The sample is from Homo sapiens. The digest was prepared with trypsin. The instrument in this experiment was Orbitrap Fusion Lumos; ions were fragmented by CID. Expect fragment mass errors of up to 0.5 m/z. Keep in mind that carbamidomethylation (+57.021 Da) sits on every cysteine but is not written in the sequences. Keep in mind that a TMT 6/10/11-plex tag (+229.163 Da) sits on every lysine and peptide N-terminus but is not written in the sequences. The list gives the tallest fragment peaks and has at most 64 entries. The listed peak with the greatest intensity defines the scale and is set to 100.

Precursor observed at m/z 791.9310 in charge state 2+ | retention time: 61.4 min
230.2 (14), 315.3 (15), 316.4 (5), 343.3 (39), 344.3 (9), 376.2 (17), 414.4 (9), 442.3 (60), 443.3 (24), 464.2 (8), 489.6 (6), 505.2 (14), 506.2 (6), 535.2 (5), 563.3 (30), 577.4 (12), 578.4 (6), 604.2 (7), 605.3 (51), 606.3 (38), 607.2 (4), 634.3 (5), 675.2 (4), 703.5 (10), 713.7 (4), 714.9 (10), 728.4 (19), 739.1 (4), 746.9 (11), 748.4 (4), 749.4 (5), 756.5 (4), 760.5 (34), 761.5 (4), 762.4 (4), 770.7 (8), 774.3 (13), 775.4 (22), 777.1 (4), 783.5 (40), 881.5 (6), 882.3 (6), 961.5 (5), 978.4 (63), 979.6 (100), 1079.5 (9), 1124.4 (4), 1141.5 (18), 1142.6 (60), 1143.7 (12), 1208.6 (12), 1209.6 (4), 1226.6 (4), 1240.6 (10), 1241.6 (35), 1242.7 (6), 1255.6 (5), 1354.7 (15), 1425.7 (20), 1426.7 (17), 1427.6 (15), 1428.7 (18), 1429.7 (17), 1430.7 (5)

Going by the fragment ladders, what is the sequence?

The precursor ion at m/z 791.9310 carries charge 2+, so its neutral mass is 1581.847 Da.

y series (read from the C-terminus; start 19.018, water plus a proton):
y1 376.2: +357.2 = K(+229.16)
y2 505.2: +129.0 = E
y3 634.3: +129.1 = E
y5 881.5: +247.2 = a mass that would fit C(+57.02) + S
y6 978.4: +96.9 = P
y7 1141.5: +163.1 = Y
y8 1240.6: +99.1 = V
Subtract the last y ion from the whole peptide (MH+): 342.3 = L/I with the terminal +229.16

b ladder from the N-terminus, baseline proton = 1.007:
b1 343.3: +342.3 = L/I with the terminal +229.16
b2 442.3: +99.0 = V
b3 605.3: +163.0 = Y

These singly charged ions give only part of the sequence: LVYP<247.2>EEK. Read L as L or I.

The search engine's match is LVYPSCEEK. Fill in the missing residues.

The gap of 247.2 is SC(+57.02), calculated 247.063.
Peptide mass: 1581.848 Da (calculated).

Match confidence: high
Annotated peaks:
mz,ion
315.3,a1
343.3,b1
376.2,y1
414.4,a2
442.3,b2
443.3,b2 iso1
505.2,y2
506.2,y2 iso1
577.4,a3
605.3,b3
634.3,y3
881.5,y5
961.5,y6-NH3
978.4,y6
1124.4,y7-NH3
1141.5,y7
1240.6,y8